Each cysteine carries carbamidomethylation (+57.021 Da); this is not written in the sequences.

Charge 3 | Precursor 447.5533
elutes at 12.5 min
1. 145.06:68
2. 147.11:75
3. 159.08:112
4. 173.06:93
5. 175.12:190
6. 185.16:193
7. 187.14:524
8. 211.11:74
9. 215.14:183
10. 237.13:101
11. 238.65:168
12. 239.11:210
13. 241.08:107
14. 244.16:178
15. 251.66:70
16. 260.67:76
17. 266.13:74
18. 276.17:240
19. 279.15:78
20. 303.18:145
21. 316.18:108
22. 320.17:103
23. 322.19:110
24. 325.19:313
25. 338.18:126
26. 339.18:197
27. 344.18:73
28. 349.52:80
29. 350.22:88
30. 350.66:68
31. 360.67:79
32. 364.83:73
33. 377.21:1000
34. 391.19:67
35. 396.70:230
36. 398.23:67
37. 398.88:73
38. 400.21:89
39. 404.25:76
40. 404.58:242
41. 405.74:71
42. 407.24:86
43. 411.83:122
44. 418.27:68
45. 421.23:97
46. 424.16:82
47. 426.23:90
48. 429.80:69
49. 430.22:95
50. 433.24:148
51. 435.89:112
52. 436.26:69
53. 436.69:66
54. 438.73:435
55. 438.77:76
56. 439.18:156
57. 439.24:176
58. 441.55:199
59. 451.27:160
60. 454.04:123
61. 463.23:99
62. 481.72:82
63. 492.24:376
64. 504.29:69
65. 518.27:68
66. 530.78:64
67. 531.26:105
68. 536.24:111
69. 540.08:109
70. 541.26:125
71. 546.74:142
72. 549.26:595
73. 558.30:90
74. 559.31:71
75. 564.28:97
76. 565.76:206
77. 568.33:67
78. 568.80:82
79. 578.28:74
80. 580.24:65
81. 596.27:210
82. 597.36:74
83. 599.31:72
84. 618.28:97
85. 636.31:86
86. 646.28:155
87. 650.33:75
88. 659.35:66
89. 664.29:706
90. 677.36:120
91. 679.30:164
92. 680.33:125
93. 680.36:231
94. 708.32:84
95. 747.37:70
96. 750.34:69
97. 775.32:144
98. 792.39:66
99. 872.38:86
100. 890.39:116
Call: LVHTPEDGDTTR
Confidence in the match: almost certain, 99%
Alternatives: nothing close
PTMs: none
Molecular formula: C55H89N17O22
Calculated monoisotopic mass: 1339.6368 Da
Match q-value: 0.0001
Precursor neutral mass: 1339.638 Da
Annotated peaks: 175.12 -> y1 | 185.16 -> a2 | 276.17 -> y2 | 320.17 -> internal VHT-H2O | 338.18 -> internal VHT | 339.18 -> b6^2 | 350.22 -> b3 | 377.21 -> y3 | 396.70 -> b7^2 | 436.69 -> y8-H2O^2 | 441.55 -> parent-H2O^3 | 451.27 -> b4 | 492.24 -> y4 | 531.26 -> y5-H2O | 549.26 -> y5 | 646.28 -> y6-H2O | 659.35 -> b6-H2O | 664.29 -> y6 | 677.36 -> b6 | 775.32 -> y7-H2O | 792.39 -> b7 | 872.38 -> y8-H2O | 890.39 -> y8

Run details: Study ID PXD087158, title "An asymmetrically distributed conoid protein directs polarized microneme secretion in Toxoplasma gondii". The sample derives from Toxoplasma gondii ME49. Proximity-labelling proteomics in Toxoplasma gondii to map protein neighbourhoods of the inner conoid. CF5-TurboID samples were compared with cytosolic TurboID controls, and N- and C-terminal ICAT TurboID fusions were compared with matching controls, with two to three biological replicates each. Sample details: extract: streptavidin enrichment of biotinylated proteins, in-gel tryptic digest. Proteins were subjected to digestion with trypsin.